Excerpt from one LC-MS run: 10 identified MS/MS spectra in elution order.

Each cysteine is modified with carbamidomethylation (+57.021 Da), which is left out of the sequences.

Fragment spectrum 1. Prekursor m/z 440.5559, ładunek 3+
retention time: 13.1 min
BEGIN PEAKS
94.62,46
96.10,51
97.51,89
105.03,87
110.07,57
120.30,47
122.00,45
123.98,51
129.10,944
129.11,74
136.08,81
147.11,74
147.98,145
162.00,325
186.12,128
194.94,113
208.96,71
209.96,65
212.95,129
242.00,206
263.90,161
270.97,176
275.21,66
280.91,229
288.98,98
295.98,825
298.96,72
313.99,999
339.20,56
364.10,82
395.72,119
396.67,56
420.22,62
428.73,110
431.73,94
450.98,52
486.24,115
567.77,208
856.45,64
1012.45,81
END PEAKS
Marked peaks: 147.11 [y1], 275.21 [y2], 856.45 [y7], 428.73 [y7(2+)], 486.24 [y8(2+)], 567.77 [y9(2+)], 186.12 [b2], 129.10 [y1-H2O], 420.22 [y7-NH3(2+)], 110.07 [imm H], 136.08 [imm Y]
Putative peptide: GKYDCGHVQKK (confidence 0.90)

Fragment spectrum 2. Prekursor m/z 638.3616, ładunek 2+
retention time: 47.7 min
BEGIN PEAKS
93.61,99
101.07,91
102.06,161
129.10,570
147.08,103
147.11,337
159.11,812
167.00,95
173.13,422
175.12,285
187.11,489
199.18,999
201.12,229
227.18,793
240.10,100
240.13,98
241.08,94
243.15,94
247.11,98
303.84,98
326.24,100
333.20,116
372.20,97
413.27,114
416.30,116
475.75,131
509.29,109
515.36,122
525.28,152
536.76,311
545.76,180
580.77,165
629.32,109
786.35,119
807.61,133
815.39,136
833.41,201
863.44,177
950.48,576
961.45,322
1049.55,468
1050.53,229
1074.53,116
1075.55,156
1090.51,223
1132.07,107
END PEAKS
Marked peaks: 147.11 [y1], 863.44 [y8], 950.48 [y9], 475.75 [y9(2+)], 1049.55 [y10], 525.28 [y10(2+)], 227.18 [b2], 326.24 [b3], 413.27 [b4], 129.10 [y1-H2O], 199.18 [a2]
Putative peptide: LIVSASDDKTVK (confidence 0.90)

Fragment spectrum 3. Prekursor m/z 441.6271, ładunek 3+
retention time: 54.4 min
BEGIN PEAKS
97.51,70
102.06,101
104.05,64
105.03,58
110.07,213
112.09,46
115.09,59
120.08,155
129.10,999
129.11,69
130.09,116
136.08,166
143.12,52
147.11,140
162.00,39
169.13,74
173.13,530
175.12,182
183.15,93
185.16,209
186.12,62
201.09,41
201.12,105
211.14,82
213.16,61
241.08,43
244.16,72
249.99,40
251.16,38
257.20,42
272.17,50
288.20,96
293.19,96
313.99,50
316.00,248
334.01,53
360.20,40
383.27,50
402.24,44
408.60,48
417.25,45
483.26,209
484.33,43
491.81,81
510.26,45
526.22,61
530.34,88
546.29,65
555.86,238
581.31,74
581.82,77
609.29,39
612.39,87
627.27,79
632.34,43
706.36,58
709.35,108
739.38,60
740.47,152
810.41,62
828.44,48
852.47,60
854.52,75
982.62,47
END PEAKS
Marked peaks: 175.12 [y1], 288.20 [y2], 402.24 [y3], 530.34 [y4], 740.47 [y6], 854.52 [y7], 982.62 [y8], 491.81 [y8(2+)], 555.86 [y9(2+)], 612.39 [y10(2+)], 408.60 [y10(3+)], 213.16 [b2], 185.16 [a2], 112.09 [imm R-NH3], 129.11 [imm R]
Putative peptide: VLKKNPLKNLR (confidence 0.99)

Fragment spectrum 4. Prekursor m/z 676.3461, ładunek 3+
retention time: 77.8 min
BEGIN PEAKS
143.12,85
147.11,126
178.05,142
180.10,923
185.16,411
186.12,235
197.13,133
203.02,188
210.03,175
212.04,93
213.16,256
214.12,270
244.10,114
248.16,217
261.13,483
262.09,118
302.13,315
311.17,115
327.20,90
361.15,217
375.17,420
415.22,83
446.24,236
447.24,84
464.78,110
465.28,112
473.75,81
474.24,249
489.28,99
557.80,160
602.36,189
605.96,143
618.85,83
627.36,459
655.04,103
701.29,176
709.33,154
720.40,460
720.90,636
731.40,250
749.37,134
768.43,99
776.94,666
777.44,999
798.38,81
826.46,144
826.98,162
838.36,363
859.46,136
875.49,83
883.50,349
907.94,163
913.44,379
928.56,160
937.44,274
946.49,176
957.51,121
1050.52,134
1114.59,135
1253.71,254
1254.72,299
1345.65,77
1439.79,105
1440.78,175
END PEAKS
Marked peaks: 147.11 [y1], 489.28 [y4], 602.36 [y5], 731.40 [y6], 859.46 [y7], 946.49 [y8], 473.75 [y8(2+)], 1114.59 [y10], 557.80 [y10(2+)], 907.94 [y16(2+)], 213.16 [b2], 913.44 [b8], 186.12 [y2-H2O], 185.16 [a2]
Putative peptide: IVYGHLDDPASQEIERGK (confidence 0.90)
Looks chimeric with: IM(+15.99)NVIGEPIDERGPIKTK, charge 3, m/z 676.04; its peaks: 248.16 [y2], 261.13 [b2], 375.17 [b3], 474.24 [b4], 928.56 [y8], 1253.71 [y11], 1439.79 [y13]

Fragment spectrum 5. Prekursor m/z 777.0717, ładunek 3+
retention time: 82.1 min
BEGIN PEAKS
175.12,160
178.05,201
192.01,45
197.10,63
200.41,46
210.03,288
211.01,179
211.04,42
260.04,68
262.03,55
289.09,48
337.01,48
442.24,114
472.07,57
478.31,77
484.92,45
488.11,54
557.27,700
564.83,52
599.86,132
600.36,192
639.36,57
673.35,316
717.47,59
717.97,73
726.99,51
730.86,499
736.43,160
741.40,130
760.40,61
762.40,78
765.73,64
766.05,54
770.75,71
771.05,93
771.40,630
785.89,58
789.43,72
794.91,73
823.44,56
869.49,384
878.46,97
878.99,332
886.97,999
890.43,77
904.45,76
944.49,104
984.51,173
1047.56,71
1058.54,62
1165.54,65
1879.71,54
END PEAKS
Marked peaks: 175.12 [y1], 741.40 [y6], 869.49 [y7], 984.51 [y8], 886.97 [y14(2+)], 944.49 [y15(2+)], 1058.54 [y17(2+)], 442.24 [b4], 557.27 [b5], 673.35 [b11(2+)], 730.86 [b12(2+)], 794.91 [b13(2+)], 878.46 [y14-NH3(2+)], 197.10 [b2-NH3], 771.40 [parent-NH3(3+)]
Putative peptide: GRIDDLRYQIDDKPNNQIR (confidence 0.90)

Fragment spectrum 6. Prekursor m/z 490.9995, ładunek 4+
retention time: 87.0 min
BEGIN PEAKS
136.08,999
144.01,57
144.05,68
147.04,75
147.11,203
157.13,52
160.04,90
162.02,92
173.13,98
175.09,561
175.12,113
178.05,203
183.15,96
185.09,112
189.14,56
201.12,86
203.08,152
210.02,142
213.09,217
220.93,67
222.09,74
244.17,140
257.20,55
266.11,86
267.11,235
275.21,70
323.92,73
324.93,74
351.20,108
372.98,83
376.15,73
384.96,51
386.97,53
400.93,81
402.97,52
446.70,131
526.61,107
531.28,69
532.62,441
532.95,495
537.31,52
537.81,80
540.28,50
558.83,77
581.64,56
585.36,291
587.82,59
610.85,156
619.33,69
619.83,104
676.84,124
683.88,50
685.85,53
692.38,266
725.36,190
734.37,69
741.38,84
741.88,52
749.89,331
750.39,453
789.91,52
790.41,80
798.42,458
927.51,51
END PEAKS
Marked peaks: 147.11 [y1], 275.21 [y2], 537.31 [y8(2+)], 610.85 [y9(2+)], 692.38 [y10(2+)], 749.89 [y11(2+)], 798.42 [y12(2+)], 532.62 [y12(3+)], 203.08 [b2], 257.20 [y2-H2O], 741.38 [y11-NH3(2+)], 789.91 [y12-NH3(2+)], 175.09 [a2], 185.09 [int(PD-CO)], 213.09 [int(PD)], 376.15 [int(YPD)], 136.08 [imm Y], 532.95 [y12(3+)+i], 750.39 [y11(2+)+i], 790.41 [y12-NH3(2+)+i]
Putative peptide: AMYPDYFAKREQWKK (confidence 0.99)

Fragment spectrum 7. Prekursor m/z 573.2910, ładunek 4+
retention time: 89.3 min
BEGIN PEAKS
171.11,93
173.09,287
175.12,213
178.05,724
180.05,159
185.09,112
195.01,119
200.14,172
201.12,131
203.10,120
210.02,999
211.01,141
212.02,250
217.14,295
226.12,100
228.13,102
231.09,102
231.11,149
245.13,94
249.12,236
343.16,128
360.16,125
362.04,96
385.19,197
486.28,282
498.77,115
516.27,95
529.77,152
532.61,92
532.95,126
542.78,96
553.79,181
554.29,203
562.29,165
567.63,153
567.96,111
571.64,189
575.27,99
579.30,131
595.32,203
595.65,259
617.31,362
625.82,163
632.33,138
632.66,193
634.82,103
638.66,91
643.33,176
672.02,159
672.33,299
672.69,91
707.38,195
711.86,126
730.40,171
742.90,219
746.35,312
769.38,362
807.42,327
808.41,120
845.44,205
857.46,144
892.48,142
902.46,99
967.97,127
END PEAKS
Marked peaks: 175.12 [y1], 529.77 [y9(2+)], 579.30 [y10(2+)], 643.33 [y11(2+)], 707.38 [y12(2+)], 742.90 [y13(2+)], 807.42 [y14(2+)], 571.64 [y15(3+)], 892.48 [y16(2+)], 595.32 [y16(3+)], 672.02 [y18(3+)], 634.82 [y11-NH3(2+)], 360.16 [b3-H2O], 249.12 [a2], 595.65 [y16(3+)+i]
Putative peptide: EFTEAVEAKQVAQQEAERAR (confidence 0.99)

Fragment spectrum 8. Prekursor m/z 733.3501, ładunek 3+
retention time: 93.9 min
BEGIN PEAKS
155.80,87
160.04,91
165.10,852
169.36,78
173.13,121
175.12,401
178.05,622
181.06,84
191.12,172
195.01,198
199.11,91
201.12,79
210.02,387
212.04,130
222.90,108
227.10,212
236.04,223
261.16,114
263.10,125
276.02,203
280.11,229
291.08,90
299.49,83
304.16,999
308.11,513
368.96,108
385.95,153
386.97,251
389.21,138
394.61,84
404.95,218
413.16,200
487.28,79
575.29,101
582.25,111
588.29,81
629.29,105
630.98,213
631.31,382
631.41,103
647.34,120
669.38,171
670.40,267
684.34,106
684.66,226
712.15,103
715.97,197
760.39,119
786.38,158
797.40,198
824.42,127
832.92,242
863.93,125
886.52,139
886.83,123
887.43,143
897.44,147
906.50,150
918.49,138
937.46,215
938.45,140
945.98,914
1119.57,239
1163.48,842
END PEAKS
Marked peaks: 261.16 [y2], 389.21 [y3], 918.49 [y7], 797.40 [y13(2+)], 832.92 [y14(2+)], 897.44 [y15(2+)], 945.98 [y16(2+)], 308.11 [b2], 824.42 [y14-NH3(2+)], 937.46 [y16-NH3(2+)], 280.11 [a2], 413.16 [int(PEAD)]
Putative peptide: FCPEADSKTMLQCLKQNK (confidence 0.90)

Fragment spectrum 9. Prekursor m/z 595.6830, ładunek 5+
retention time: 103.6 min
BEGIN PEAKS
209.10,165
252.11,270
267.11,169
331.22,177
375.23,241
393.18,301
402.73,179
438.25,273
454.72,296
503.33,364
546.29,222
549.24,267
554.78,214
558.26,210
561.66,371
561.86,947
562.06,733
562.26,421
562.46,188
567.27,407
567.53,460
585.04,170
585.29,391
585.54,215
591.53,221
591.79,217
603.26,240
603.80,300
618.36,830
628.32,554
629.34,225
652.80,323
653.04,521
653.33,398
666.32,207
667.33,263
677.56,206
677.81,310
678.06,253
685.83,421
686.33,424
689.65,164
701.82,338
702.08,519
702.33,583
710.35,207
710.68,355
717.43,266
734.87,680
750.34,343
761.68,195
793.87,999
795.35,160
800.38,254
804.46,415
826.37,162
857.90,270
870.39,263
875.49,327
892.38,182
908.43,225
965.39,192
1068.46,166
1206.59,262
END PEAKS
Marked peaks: 375.23 [y3], 503.33 [y4], 618.36 [y5], 717.43 [y6], 804.46 [y7], 402.73 [y7(2+)], 875.49 [y8], 438.25 [y8(2+)], 546.29 [y10(2+)], 1206.59 [y11], 603.80 [y11(2+)], 653.33 [y12(2+)], 734.87 [y13(2+)], 800.38 [y14(2+)], 689.65 [y18(3+)], 761.68 [y20(3+)], 826.37 [y22(3+)], 561.66 [y25(5+)], 908.43 [b9], 454.72 [b9(2+)], 561.86 [y25(5+)+i], 562.06 [y25(5+)+2i], 562.26 [y25(5+)+3i]
Putative peptide: GIPVMGHSEGICHMYVDSEASVDKVTR (confidence 0.99)

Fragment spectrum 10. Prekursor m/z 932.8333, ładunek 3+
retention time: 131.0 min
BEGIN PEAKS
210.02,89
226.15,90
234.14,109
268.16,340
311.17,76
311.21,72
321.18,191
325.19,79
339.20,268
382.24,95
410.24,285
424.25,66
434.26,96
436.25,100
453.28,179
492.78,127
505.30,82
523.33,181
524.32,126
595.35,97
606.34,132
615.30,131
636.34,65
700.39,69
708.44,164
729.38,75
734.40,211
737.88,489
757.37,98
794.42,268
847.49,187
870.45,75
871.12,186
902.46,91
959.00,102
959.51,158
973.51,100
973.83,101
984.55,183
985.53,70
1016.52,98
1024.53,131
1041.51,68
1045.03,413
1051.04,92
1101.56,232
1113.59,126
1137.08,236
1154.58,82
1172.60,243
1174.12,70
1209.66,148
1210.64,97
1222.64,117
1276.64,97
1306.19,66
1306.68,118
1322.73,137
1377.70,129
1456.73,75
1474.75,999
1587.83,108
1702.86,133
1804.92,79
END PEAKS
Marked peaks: 234.14 [y2], 321.18 [y3], 434.26 [y4], 505.30 [y5], 606.34 [y6], 734.40 [y7], 847.49 [y8], 984.55 [y9], 492.78 [y9(2+)], 1113.59 [y10], 1276.64 [y11], 1377.70 [y12], 1474.75 [y13], 737.88 [y13(2+)], 1587.83 [y14], 794.42 [y14(2+)], 1702.86 [y15], 902.46 [y16(2+)], 959.00 [y17(2+)], 1016.52 [y18(2+)], 1045.03 [y19(2+)], 1101.56 [y20(2+)], 1137.08 [y21(2+)], 1172.60 [y22(2+)], 1306.19 [y25(2+)], 871.12 [y25(3+)], 453.28 [b5], 524.32 [b6], 595.35 [b7], 708.44 [b8], 1322.73 [b14], 1456.73 [y13-H2O], 436.25 [b5-NH3], 226.15 [int(KP)], 268.16 [int(PAV)], 339.20 [int(PAVA)], 410.24 [int(PAVAA)], 523.33 [int(PAVAAL)], 959.51 [y17(2+)+i]
Putative peptide: GKPAVAALGDLTDLPTYEHIQTALSSK (confidence 0.99)

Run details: Species in the dataset: Homo sapiens and Mus musculus. Cleavage enzyme: trypsin. Acquired on Q Exactive.